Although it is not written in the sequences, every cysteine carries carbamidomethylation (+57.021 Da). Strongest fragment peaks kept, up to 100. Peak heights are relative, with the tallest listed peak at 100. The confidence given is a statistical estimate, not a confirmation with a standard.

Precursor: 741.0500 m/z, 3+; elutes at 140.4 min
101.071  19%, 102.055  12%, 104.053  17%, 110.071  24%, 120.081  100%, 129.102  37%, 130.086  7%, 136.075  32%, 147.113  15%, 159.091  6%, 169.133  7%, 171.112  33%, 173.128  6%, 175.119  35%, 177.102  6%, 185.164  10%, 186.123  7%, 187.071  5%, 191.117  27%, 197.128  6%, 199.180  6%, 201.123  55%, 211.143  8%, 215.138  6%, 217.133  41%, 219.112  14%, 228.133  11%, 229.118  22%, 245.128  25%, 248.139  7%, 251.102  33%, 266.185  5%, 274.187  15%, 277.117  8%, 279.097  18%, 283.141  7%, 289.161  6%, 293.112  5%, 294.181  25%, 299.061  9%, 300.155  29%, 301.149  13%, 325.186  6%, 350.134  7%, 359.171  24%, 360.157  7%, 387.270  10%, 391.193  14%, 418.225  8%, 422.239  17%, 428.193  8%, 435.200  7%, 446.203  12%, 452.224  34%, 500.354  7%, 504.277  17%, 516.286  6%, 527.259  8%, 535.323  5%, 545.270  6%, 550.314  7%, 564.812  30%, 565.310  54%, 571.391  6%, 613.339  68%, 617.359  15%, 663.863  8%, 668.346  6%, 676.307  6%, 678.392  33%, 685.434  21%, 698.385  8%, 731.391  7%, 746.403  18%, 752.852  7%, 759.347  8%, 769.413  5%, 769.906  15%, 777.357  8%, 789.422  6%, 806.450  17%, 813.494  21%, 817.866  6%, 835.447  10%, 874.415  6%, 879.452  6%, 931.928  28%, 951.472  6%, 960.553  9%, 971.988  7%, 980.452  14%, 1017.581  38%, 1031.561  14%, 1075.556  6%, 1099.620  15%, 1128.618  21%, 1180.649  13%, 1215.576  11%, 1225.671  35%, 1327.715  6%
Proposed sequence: FAPFNSVMTPPPVHYLQFK selected as M+1
Posterior probability: 90%
Modifications: none
Molecular formula: C108H154N24O25S
Bonds covered: 12 of 18
Taxon: Homo sapiens
Order not fixed by the main ion series: F1-A2, P3-F4, N5-M8, P12-V13
Ion assignments:
ion	m/z
immonium F	120.081
y10^2	613.339
y9^2 iso1	565.310
y1-H2O	129.102
y10	1225.671
immonium Y	136.075
y9^2	564.812
a2	191.117
y2	294.181
immonium H	110.071
internal PFN	359.171
y9	1128.618
immonium Q	101.071
immonium M	104.053
y3	422.239
y1	147.113
y13-H2O^2	769.906
y8	1031.561
b2	219.112
internal NSV	301.149
internal PFNS	446.203
y6	835.447
y11^2	663.863
y6^2	418.225
y5	698.385
y1-NH3	130.086
internal NSV-H2O	283.141
internal PFNSV	545.270
y15^2	879.452
internal PFNSVM	676.307
y8^2	516.286
y4	535.323

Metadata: The sample analysed here came from Homo sapiens. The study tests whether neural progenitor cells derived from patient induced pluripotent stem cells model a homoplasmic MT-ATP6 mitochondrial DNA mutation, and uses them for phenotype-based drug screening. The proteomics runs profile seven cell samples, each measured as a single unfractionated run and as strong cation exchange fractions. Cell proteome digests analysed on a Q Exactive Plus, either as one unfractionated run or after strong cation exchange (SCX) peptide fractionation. The sample: method: strong cation exchange fractionation; extract: strong cation exchange peptide fraction; fraction: SCX fraction X. The peptides come from proteins digested with trypsin. Fragmentation used: HCD.